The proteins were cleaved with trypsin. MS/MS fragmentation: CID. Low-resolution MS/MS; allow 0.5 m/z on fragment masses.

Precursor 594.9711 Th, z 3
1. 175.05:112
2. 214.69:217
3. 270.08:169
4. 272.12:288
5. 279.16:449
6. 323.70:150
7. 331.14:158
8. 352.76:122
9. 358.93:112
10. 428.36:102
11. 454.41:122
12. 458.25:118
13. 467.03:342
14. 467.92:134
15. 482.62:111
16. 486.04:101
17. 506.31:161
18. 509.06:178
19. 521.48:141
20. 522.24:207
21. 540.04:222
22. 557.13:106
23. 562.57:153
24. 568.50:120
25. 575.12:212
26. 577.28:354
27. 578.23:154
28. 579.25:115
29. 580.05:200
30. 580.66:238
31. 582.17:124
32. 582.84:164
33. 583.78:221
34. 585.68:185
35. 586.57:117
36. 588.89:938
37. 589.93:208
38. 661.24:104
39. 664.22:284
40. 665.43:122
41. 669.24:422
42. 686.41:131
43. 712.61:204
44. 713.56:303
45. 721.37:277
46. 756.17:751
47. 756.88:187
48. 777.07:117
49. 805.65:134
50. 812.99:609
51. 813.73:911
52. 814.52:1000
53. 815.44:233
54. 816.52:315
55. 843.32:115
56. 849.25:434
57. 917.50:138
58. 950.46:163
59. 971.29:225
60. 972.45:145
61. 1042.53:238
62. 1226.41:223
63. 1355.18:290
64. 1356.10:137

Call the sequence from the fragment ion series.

A neutral mass of 1781.891 Da follows from the precursor at m/z 594.9711 with charge 3+.

y ladder as read from the C-terminus, with water plus a proton (19.018) as the base:
y1 175.05: +156.03 = R
y2 272.12: +97.07 = P
y3 428.36: +156.24 = R
y4 557.13: +128.77 = E
y5 686.41: +129.28 = E
End of the y ladder to MH+: 1096.49 = an open gap

Starting from a proton (1.007), the b series reads from the N-terminus:
b1 358.93: +357.92 = E with the terminal +229.16
b2 506.31: +147.38 = F
b3 577.28: +70.97 = A
b4 664.22: +86.94 = S
b5 721.37: +57.15 = G
b6 849.25: +127.88 = Q
b7 950.46: +101.21 = T
b9 1226.41: +275.95 = a gap, perhaps E + F, or E + M(+15.99), or L/I + Y

The complement of y 686.41 lies 147.04 from b 950.46: F

(+229.16)-EFASGQTFEERPR, calculated mass 1781.890 Da, is the peptide that was matched.

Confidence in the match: 0.99
Ions assigned: y1 (175.05), y3²⁺ (214.69), y2 (272.12), y4²⁺ (279.16), a1 (331.14), b1 (358.93), y3 (428.36), b2 (506.31), y4 (557.13), b3 (577.28), b3 iso1 (578.23), precursor-H2O³⁺ (588.89), b4 (664.22), b10-H2O²⁺ or y5-NH3 (669.24), y5 (686.41), y12²⁺ (712.61), b5 (721.37), b11²⁺ (756.17), b6 (849.25), b7 (950.46), b9 (1226.41)